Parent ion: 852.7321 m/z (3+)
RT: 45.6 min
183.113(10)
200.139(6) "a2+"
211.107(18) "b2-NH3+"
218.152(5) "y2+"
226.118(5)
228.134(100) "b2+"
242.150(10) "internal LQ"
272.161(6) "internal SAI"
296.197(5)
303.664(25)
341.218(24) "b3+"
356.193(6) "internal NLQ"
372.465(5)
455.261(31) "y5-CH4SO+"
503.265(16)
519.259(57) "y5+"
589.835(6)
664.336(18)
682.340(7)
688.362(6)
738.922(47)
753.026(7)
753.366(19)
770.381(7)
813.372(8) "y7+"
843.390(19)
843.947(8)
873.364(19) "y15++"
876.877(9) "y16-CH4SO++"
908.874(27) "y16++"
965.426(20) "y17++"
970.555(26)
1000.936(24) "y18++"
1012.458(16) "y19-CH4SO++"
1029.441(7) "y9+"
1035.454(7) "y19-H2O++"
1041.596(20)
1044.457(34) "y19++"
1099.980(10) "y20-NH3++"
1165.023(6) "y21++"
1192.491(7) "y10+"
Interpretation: LNLQSAIAGETHEYTDMYPGM[Oxidation]AK
Confidence: favoured
Other possibilities: LNLQSAIAGETHEYTDM[Oxidation]YPGMAK (outside chance)
The peaks do not settle the modification site.
From protein: Rubrerythrin (BGV66_16430, A0A108NGF1)

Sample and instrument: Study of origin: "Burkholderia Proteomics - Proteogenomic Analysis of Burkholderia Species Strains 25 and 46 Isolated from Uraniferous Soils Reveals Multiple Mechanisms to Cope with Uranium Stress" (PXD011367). The biological source of the sample is Burkholderia sp. H5.7(2011). Conditions of this sample: strain: SRS-46; genome: SAMN08567954; material: cells; treatment: untreated (no uranium); dose: 0 µM uranium; time: 1 day; medium: 4 M medium with 0.04% yeast extract. Proteins were cut into peptides with trypsin. The peptides were measured on Q Exactive.